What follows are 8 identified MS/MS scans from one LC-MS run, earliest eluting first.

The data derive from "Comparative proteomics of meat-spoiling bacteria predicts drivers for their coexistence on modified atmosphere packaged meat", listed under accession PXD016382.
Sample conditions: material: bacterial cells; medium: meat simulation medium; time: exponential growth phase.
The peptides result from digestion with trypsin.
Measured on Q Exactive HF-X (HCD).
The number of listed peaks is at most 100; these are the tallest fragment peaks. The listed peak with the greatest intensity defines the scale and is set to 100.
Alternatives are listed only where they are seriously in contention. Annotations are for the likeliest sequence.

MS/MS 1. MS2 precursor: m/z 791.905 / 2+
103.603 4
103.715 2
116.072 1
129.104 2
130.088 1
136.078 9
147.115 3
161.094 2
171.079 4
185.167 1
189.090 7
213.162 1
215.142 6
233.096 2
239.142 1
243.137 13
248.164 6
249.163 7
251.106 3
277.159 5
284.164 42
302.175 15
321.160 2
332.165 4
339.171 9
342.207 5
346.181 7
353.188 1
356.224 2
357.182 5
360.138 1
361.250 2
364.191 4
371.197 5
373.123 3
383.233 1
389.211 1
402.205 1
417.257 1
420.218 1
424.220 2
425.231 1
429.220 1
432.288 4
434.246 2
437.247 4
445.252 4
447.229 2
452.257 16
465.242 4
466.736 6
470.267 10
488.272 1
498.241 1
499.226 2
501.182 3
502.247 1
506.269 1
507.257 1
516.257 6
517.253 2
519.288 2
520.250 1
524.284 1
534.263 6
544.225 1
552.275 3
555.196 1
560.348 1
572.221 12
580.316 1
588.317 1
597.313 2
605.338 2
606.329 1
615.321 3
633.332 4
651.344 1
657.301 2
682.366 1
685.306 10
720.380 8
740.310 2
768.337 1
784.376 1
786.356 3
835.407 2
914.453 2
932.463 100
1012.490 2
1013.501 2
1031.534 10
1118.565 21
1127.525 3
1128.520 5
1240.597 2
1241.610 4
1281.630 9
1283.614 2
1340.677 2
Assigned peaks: y1-H2O = 129.104 | y1-NH3 = 130.088 | imm. Y = 136.078 | y1 = 147.115 | a2 = 161.094 | b2-H2O = 171.079 | b2 = 189.090 | internal TL = 215.142 | internal YS-H2O = 233.096 | y2 = 248.164 | internal LY-CO = 249.163 | internal YS = 251.106 | internal LY = 277.159 | b3-H2O = 284.164 | b3 = 302.175 | internal LYS-H2O = 346.181 | internal C(+57.02)QA = 360.138 | y3 = 361.250 | internal LYS = 364.191 | internal PDC(+57.02) = 373.123 | y4 = 432.288 | a4 = 437.247 | b4-H2O = 447.229 | b4 = 465.242 | y8^2+ = 466.736 | internal PDC(+57.02)Q = 501.182 | b5-H2O = 534.263 | b5 = 552.275 | y5 = 560.348 | internal PDC(+57.02)QA = 572.221 | b6-H2O = 633.332 | b6 = 651.344 | internal PDC(+57.02)QAI = 685.306 | y6 = 720.380 | y7 = 835.407 | y8-H2O = 914.453 | y8 = 932.463 | y9 = 1031.534 | y10 = 1118.565 | y11 = 1281.630
Proposed sequence: STLYSVPDC(+57.02)QAITK
ID confidence: 99%
Could also be: n/a
Neutral mass: 1581.795 Da
Residues the ladder does not order: S1-T2

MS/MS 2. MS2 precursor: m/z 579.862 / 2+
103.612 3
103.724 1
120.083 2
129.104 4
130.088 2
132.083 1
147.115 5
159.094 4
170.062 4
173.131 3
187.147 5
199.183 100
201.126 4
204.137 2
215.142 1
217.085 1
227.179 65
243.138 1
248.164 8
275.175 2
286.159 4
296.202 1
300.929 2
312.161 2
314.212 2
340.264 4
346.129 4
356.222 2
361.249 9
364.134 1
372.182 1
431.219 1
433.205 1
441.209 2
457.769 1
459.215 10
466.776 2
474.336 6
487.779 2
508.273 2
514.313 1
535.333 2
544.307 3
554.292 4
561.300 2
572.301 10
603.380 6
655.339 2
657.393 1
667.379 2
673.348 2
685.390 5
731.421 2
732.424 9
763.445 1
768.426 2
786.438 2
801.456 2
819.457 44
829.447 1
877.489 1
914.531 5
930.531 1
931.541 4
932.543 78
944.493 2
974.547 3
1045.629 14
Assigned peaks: y1-H2O = 129.104 | y1-NH3 = 130.088 | y1 = 147.115 | internal LS-CO = 173.131 | internal LT-CO = 187.147 | a2 = 199.183 | internal LS = 201.126 | internal LT = 215.142 | internal SE = 217.085 | b2 = 227.179 | internal EL = 243.138 | y2 = 248.164 | internal LLS-H2O = 296.202 | internal LLS = 314.212 | b3 = 340.264 | internal SEE = 346.129 | internal ELL = 356.222 | y3 = 361.249 | internal EEL = 372.182 | y8-H2O^2+ = 457.769 | internal LSEE = 459.215 | y8^2+ = 466.776 | y4 = 474.336 | y9-H2O^2+ = 514.313 | y5 = 603.380 | a6 = 657.393 | b6-H2O = 667.379 | b6 = 685.390 | y6 = 732.424 | y7 = 819.457 | y8-H2O = 914.531 | y8 = 932.543 | y9 = 1045.629
Proposed sequence: ILLSEELLTK
ID confidence: 99%
Could also be: n/a
Neutral mass: 1157.709 Da
Residues the ladder does not order: none
Apparently also in the isolation window: WPNDIFIAGK (2+), giving y2 = 204.137 | y3 = 275.175 | y5 = 535.333 | y7 = 763.445 | y8 = 877.489 | y9 = 974.547

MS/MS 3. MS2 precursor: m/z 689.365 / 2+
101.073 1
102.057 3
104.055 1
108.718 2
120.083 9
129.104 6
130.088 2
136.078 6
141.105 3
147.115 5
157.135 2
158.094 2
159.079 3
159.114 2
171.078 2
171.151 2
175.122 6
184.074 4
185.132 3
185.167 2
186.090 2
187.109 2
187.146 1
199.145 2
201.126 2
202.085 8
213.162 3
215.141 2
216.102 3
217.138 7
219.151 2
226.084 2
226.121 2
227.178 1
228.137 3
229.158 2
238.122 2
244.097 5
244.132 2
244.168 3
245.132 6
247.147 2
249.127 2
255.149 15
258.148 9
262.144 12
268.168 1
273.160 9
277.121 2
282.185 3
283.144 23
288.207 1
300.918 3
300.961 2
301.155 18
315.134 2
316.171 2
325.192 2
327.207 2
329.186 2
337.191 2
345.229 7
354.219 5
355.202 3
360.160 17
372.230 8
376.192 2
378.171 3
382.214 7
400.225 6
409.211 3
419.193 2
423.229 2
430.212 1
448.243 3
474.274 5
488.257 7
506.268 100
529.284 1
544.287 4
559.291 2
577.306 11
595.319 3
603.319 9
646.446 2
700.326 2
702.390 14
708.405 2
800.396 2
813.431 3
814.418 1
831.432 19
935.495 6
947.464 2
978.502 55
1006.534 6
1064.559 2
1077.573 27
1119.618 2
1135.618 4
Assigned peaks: imm. E = 102.057 | imm. F = 120.083 | y1-NH3 = 158.094 | y1 = 175.122 | b3-H2O = 184.074 | b3 = 202.085 | internal GSV-H2O = 226.121 | internal GSV = 244.132 | a4 = 273.160 | b4-H2O = 283.144 | y2 = 288.207 | b4 = 301.155 | y3 = 345.229 | a5 = 372.230 | internal VFE = 376.192 | b5-H2O = 382.214 | b5 = 400.225 | y4 = 474.274 | b6-H2O = 529.284 | y5 = 603.319 | y6 = 702.390 | y7 = 831.432 | y8 = 978.502 | y9 = 1077.573
Proposed sequence: GGSVVFEVEEGLR
ID confidence: 99%
Could also be: n/a
Neutral mass: 1376.715 Da
Residues the ladder does not order: G1-S3

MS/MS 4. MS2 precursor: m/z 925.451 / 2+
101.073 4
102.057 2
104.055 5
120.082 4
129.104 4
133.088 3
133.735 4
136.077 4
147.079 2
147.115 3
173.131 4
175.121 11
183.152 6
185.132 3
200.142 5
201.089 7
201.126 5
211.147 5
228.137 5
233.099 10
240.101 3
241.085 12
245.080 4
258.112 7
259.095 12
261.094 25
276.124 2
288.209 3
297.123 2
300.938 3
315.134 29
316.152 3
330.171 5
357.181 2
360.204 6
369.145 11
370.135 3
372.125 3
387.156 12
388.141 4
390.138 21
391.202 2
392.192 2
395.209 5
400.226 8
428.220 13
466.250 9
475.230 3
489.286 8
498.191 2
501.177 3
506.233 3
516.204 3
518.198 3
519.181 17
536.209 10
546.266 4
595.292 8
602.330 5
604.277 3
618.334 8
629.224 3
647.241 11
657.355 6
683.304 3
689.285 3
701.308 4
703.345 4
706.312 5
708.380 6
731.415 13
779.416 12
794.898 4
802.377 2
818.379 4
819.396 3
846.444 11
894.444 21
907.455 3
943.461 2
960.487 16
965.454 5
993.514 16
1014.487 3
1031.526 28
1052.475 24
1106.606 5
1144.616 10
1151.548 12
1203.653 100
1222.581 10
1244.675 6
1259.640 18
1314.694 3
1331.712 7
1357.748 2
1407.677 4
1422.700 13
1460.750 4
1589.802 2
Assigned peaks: imm. Q = 101.073 | imm. E = 102.057 | imm. M = 104.055 | imm. Y = 136.077 | y1 = 175.121 | internal PI-CO = 183.152 | internal AL = 185.132 | internal EA = 201.089 | internal PI = 211.147 | a2 = 233.099 | internal EQ-H2O = 240.101 | internal EE-H2O = 241.085 | internal EQ = 258.112 | internal EE = 259.095 | b2 = 261.094 | internal EEQ-H2O = 369.145 | b3-H2O = 372.125 | internal EEQ = 387.156 | internal EEE = 388.141 | b3 = 390.138 | y3 = 395.209 | y4 = 466.250 | b4-H2O = 501.177 | internal EEEQ = 516.204 | b4 = 519.181 | y5 = 595.292 | y11^2+ = 602.330 | b5 = 647.241 | y12-H2O^2+ = 657.355 | y6 = 708.380 | y7 = 779.416 | y8 = 894.444 | y9 = 993.514 | y10 = 1106.606 | y11 = 1203.653 | y12-NH3 = 1314.694 | y12 = 1331.712 | y13 = 1460.750 | y14 = 1589.802
Proposed sequence: MEEEQPIVDALEAGYR
ID confidence: 99%
Could also be: n/a
Taxon: Brochothrix thermosphacta
Neutral mass: 1848.887 Da
Residues the ladder does not order: M1-E2, G14-Y15
Apparently also in the isolation window: SLDEGQAVSFDVEDGQR (2+), giving b2 = 201.126 | b3 = 316.152 | y3 = 360.204 | y4 = 475.230 | y5 = 604.277 | y6 = 703.345 | y7 = 818.379 | y9 = 1052.475 | y10 = 1151.548 | y11 = 1222.581 | y13 = 1407.677

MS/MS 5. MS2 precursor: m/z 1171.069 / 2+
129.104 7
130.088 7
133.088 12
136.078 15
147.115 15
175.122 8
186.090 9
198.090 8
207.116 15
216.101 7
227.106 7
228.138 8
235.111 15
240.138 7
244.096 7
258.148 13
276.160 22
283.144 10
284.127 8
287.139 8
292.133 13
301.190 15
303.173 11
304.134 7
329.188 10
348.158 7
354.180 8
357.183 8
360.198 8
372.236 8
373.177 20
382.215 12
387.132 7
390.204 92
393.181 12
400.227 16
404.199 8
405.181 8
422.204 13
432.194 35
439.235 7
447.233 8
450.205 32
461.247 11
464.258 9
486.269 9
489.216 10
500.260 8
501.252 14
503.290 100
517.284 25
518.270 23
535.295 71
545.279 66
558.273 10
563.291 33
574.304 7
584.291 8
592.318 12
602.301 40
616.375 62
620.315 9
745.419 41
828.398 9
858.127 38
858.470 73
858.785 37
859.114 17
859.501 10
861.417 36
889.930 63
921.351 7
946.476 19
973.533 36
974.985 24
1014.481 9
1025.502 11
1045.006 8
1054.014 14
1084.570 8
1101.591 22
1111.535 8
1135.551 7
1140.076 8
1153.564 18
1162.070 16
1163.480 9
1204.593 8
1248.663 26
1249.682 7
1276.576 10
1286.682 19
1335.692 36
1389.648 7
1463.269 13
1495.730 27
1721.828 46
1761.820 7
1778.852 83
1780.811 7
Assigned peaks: y1-H2O = 129.104 | y1-NH3 = 130.088 | imm. Y = 136.078 | y1 = 147.115 | internal GTG-H2O = 198.090 | a2 = 207.116 | internal GTG = 216.101 | internal PE = 227.106 | internal LN = 228.138 | b2 = 235.111 | internal QD = 244.096 | y2-H2O = 258.148 | y2 = 276.160 | internal GPE = 284.127 | b3 = 292.133 | internal GTGI = 329.188 | internal QDL = 357.183 | y3-NH3 = 373.177 | y3 = 390.204 | b4 = 393.181 | b5-H2O = 432.194 | b5 = 450.205 | y4 = 503.290 | a6 = 535.295 | b6-H2O = 545.279 | b6 = 563.291 | a7 = 592.318 | b7-H2O = 602.301 | y5 = 616.375 | b7 = 620.315 | y6 = 745.419 | b9-H2O = 828.398 | y14^2+ = 861.417 | y15^2+ = 889.930 | y16^2+ = 946.476 | y8 = 973.533 | y17^2+ = 974.985 | y18^2+ = 1025.502 | y19-H2O^2+ = 1045.006 | y19^2+ = 1054.014 | y9-NH3 = 1084.570 | y9 = 1101.591 | y20^2+ = 1135.551 | precursor-H2O^2+ = 1162.070 | y10 = 1248.663 | y11 = 1335.692 | y12 = 1495.730 | y14 = 1721.828 | y15-NH3 = 1761.820 | y15 = 1778.852
Proposed sequence: AYGTGIGPEC(+57.02)SFQDLEILNEK
ID confidence: 99%
Could also be: n/a
Taxon: Brochothrix thermosphacta
Neutral mass: 2340.123 Da
Residues the ladder does not order: P8-E9, D14-L15

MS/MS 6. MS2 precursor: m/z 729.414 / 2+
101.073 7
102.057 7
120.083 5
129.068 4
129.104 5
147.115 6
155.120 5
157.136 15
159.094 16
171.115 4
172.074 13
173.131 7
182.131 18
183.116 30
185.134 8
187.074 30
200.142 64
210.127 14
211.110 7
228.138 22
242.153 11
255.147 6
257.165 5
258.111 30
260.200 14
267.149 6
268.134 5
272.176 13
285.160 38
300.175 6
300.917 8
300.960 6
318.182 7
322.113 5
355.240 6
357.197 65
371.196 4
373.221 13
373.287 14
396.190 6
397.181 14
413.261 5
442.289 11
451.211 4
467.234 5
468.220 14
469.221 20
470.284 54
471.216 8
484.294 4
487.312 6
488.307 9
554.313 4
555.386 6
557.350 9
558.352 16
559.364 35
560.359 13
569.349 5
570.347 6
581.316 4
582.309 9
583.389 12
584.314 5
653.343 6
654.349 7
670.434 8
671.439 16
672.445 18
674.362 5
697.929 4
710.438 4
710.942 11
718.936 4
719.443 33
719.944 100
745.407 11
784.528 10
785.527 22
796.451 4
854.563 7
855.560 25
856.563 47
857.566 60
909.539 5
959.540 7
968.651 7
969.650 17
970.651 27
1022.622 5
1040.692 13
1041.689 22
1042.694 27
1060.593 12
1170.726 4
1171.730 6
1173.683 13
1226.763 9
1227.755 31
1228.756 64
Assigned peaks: y1-H2O = 129.104 | y1 = 147.115 | imm. W = 159.094 | b2 = 172.074 | a3 = 257.165 | b3-H2O = 267.149 | b3-NH3 = 268.134 | b3 = 285.160 | y3 = 318.182 | y7 = 745.407 | y9 = 959.540 | y10 = 1060.593 | y11 = 1173.683
Proposed sequence: NGLLTTLAWGINGK
ID confidence: 90%
Could also be: n/a
Taxon: Brochothrix thermosphacta
Neutral mass: 1456.813 Da
Residues the ladder does not order: N1-G2, T6-L7, A8-I11, N12-G13

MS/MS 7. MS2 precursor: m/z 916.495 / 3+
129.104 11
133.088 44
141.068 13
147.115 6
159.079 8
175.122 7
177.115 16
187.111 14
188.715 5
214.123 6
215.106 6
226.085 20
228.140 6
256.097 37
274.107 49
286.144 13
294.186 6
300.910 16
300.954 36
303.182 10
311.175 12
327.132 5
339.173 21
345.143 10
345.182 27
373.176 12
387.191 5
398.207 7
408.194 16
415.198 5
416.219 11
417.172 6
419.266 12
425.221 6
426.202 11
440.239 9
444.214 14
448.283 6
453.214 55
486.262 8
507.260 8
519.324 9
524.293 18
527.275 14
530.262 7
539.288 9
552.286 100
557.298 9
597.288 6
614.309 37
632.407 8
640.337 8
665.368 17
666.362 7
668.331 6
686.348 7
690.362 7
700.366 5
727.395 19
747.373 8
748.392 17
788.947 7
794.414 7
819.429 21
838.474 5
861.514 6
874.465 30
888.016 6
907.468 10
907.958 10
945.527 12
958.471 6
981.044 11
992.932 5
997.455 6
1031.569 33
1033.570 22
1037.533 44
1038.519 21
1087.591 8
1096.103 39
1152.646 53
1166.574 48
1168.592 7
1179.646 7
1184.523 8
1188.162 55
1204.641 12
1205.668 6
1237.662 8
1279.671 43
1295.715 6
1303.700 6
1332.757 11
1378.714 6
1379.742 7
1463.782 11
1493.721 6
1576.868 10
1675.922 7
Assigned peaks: y1-H2O = 129.104 | b2-H2O = 141.068 | y1 = 147.115 | b2 = 159.079 | b3-H2O = 256.097 | b3 = 274.107 | internal DVA = 286.144 | a4 = 345.182 | b4 = 373.176 | internal TDVA = 387.191 | a5 = 416.219 | b5-H2O = 426.202 | b5 = 444.214 | y4 = 448.283 | y5 = 519.324 | b6-H2O = 539.288 | b6 = 557.298 | y6 = 632.407 | b7-H2O = 668.331 | b7 = 686.348 | y14^2+ = 788.947 | y15^2+ = 838.474 | y8 = 861.514 | y16^2+ = 888.016 | y17^2+ = 945.527 | y18^2+ = 981.044 | y19^2+ = 1031.569 | y20-NH3^2+ = 1087.591 | y20^2+ = 1096.103 | y21^2+ = 1152.646 | y22-NH3^2+ = 1179.646 | y22^2+ = 1188.162 | y11 = 1204.641 | y12 = 1332.757 | y13 = 1463.782 | y14 = 1576.868 | y15 = 1675.922
Proposed sequence: GTDVALETADVVLMKDDLTQIASTIK
ID confidence: 99%
Could also be: n/a
Neutral mass: 2746.463 Da
Residues the ladder does not order: G1-T2, D16-L18, T19-Q20, S23-I25

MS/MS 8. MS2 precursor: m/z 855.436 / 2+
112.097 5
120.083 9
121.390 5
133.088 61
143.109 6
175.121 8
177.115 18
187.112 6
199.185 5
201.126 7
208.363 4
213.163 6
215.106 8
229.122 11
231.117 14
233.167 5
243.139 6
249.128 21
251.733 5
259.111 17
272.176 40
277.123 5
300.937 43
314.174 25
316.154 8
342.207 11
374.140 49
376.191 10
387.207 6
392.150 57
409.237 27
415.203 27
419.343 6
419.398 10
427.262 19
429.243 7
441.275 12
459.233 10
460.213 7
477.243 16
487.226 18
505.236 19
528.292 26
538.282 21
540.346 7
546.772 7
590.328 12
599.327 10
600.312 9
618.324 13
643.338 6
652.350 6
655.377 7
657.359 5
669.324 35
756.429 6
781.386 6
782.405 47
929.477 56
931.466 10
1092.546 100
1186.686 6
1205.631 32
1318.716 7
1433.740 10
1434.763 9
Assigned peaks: imm. F = 120.083 | y1 = 175.121 | internal DL-CO = 201.126 | internal DL = 229.122 | a2 = 249.128 | b2-H2O = 259.111 | y2 = 272.176 | b2 = 277.123 | internal DLL = 342.207 | b3-H2O = 374.140 | internal FDL = 376.191 | b3 = 392.150 | y3 = 409.237 | a4 = 477.243 | b4-H2O = 487.226 | b4 = 505.236 | y4 = 538.282 | y8^2+ = 546.772 | a5 = 590.328 | b5-H2O = 600.312 | b5 = 618.324 | y5 = 669.324 | b6 = 781.386 | y6 = 782.405 | y7 = 929.477 | y8 = 1092.546 | y9 = 1205.631 | y10 = 1318.716 | y11 = 1433.740
Proposed sequence: EFDLLYFLMEHPR
ID confidence: 99%
Could also be: n/a
Neutral mass: 1708.857 Da
Residues the ladder does not order: E1-F2